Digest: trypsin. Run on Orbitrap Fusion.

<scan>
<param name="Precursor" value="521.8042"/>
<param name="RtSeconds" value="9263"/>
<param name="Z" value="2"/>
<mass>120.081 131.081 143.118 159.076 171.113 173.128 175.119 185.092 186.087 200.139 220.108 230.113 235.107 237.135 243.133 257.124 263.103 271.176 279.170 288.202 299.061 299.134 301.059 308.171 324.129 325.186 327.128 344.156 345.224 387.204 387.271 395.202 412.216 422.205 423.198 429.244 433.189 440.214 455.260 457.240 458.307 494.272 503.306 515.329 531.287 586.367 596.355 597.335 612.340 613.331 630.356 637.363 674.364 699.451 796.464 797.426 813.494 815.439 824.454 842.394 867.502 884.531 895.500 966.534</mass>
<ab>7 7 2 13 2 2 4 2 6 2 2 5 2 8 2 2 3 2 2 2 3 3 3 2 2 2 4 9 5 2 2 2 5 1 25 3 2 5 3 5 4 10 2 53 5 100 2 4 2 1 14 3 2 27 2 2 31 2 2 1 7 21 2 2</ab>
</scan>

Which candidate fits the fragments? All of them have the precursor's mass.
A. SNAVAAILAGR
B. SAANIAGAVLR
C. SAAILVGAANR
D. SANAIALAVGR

B; SAANIAGAVLR.

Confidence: 0.99
Assignments:
131.081: a2
143.118: int(AV-CO)
159.076: b2
171.113: int(AV)
175.119: y1
186.087: int(AN)
230.113: b3
257.124: int(AAN)
271.176: y2-NH3
288.202: y2
327.128: b4-NH3
344.156: b4
387.271: y3
429.244: a5
440.214: b5-NH3
457.240: b5
458.307: y4
515.329: y5
586.367: y6
699.451: y7
796.464: y8-NH3
813.494: y8
867.502: y9-NH3
884.531: y9